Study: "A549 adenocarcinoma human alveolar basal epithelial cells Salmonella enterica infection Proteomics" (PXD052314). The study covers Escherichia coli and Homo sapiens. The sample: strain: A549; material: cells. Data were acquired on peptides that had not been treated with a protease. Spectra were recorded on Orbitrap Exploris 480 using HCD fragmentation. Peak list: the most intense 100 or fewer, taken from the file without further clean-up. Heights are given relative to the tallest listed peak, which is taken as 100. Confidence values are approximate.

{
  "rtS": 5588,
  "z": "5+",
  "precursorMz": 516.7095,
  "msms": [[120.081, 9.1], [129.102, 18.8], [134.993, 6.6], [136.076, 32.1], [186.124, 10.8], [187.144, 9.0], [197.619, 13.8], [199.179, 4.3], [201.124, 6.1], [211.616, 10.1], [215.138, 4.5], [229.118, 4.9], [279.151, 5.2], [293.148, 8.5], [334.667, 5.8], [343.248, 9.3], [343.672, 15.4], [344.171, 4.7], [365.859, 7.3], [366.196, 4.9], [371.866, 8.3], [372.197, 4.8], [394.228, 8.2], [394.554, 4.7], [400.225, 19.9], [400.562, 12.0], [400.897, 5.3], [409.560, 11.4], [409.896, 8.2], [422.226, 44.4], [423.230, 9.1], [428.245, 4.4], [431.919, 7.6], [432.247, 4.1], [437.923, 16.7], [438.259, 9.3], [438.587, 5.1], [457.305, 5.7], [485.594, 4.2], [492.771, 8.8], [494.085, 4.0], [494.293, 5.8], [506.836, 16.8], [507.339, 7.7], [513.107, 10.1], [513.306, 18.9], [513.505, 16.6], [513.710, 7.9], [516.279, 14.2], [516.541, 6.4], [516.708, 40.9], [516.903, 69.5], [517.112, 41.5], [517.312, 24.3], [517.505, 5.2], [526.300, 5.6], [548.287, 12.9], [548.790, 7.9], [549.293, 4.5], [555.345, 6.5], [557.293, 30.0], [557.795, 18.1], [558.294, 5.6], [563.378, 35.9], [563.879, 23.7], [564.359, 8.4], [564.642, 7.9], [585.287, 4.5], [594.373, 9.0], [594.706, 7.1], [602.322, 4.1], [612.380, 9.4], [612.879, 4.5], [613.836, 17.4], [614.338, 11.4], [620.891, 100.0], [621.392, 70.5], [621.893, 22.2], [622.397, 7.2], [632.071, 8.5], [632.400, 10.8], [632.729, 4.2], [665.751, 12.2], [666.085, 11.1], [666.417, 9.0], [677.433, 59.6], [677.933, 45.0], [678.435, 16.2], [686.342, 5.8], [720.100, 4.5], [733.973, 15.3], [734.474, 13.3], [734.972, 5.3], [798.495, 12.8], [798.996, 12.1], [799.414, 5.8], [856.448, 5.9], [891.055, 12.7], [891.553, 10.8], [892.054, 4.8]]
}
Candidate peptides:
#1 ARGHYTIGKEIIDLVLDRIRKL 0.99
Precursor error: +1.5 ppm | Backbone bonds with an ion: 13 of 21 | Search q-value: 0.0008 | Precursor neutral mass: 2578.511 Da | Stretches of unproven order: A1-H4, L16-D17, R18-L22
Matched peaks: {"620.891": "y_10 2+", "621.392": "y_10 2+ isotope", "677.433": "y_11 2+", "677.933": "y_11 2+ isotope", "422.226": "b_4", "516.708": "prec 5+", "563.378": "y_9 2+", "136.076": "imm Y", "557.293": "b_10 2+", "563.879": "y_9 2+ isotope", "621.893": "y_10 2+ 2nd isotope", "513.306": "prec-NH3 5+", "557.795": "b_10 2+ isotope", "613.836": "b_11 2+", "506.836": "y_8 2+", "513.505": "prec-NH3 5+ isotope", "678.435": "y_11 2+ 2nd isotope", "343.672": "b_6 2+", "733.973": "y_12 2+", "734.474": "y_12 2+ isotope", "548.287": "b_10-H2O 2+", "798.495": "y_13 2+", "891.055": "y_15 2+", "665.751": "y_17 3+", "798.996": "y_13 2+ isotope", "614.338": "b_11 2+ isotope", "409.560": "b_11 3+", "666.085": "y_17 3+ isotope", "186.124": "GK internal", "632.400": "y_16 3+ isotope", "891.553": "y_15 2+ isotope", "211.616": "b_4 2+", "513.107": "prec-H2O 5+", "612.380": "y_10-NH3 2+", "343.248": "y_5 2+", "423.230": "b_4 isotope", "594.373": "y_15 3+", "666.417": "y_17 3+ 2nd isotope", "187.144": "TI-CO internal", "492.771": "b_9 2+", "293.148": "b_5 2+", "632.071": "y_16 3+", "371.866": "b_10 3+", "409.896": "b_11 3+ isotope", "548.790": "b_10-H2O 2+ isotope", "513.710": "prec-NH3 5+ 2nd isotope", "507.339": "y_8 2+ isotope", "622.397": "y_10 2+ 3rd isotope", "594.706": "y_15 3+ isotope", "201.124": "ID-CO internal", "856.448": "b_8", "686.342": "b_6", "334.667": "b_6-H2O 2+", "799.414": "b_7", "457.305": "y_7 2+", "558.294": "b_10 2+ 2nd isotope", "734.972": "y_12 2+ 2nd isotope", "229.118": "ID internal", "892.054": "y_15 2+ 2nd isotope", "372.197": "b_10 3+ isotope", "344.171": "b_6 2+ isotope", "720.100": "y_18 3+", "215.138": "TI internal", "585.287": "b_5", "549.293": "b_10-H2O 2+ 2nd isotope", "612.879": "y_10-NH3 2+ isotope", "632.729": "y_16 3+ 2nd isotope", "485.594": "b_13 3+"}